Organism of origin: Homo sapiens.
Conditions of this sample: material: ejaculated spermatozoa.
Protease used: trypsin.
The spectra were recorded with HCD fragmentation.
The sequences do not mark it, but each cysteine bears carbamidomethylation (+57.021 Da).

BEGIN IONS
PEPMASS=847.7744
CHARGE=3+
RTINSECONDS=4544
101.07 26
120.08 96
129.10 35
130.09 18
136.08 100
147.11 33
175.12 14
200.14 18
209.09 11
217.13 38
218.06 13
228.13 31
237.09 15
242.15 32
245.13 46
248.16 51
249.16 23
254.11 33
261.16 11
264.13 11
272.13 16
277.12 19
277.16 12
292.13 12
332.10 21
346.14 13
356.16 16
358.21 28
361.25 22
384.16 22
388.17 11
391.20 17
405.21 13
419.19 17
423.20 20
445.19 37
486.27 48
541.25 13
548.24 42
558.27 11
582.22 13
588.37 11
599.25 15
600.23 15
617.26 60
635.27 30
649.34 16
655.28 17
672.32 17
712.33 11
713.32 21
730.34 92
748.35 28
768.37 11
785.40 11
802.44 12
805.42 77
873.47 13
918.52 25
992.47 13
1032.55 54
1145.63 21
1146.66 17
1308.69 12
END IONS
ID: (+42.01)-QTFESLPFLQYINLGCNLITK
Match confidence: 99%
PTMs: acetylation on the N-terminus | Monoisotopic mass: 2540.2985 Da | Share of listed intensity explained: 82% | Backbone bonds with an ion: 15 of 20 | Source protein: Leucine-rich repeat-containing protein 37B (LRRC37B, Q96QE4) | Position in protein: 621-641 | Precursor neutral mass: 2540.301 Da | Residues the ladder does not order: Q1-T2, P7-F8, L9-Q10, G15-C16, N17-L18
Assigned peaks:
  147.11 y1
  248.16 y2
  361.25 y3
  588.37 y5
  805.42 y7
  918.52 y8
  1032.55 y9
  1145.63 y10
  1308.69 y11
  272.13 b2
  419.19 b3
  548.24 b4
  635.27 b5
  748.35 b6
  992.47 b8
  129.10 y1-H2O
  130.09 y1-NH3
  254.11 b2-H2O
  617.26 b5-H2O
  730.34 b6-H2O
  391.20 a3
  200.14 int IN-CO
  217.13 int PF-CO
  218.06 int GC
  228.13 int IN
  242.15 int LQ
  245.13 int PF
  249.16 int YI-CO
  261.16 int FL
  264.13 int QY-CO
  277.12 int FE
  277.16 int YI
  292.13 int QY
  332.10 int GCN
  358.21 int LPF
  388.17 int CNL
  405.21 int LQY
  445.19 int NLGC
  486.27 int PFLQ
  649.34 int PFLQY
  101.07 imm Q
  120.08 imm F
  136.08 imm Y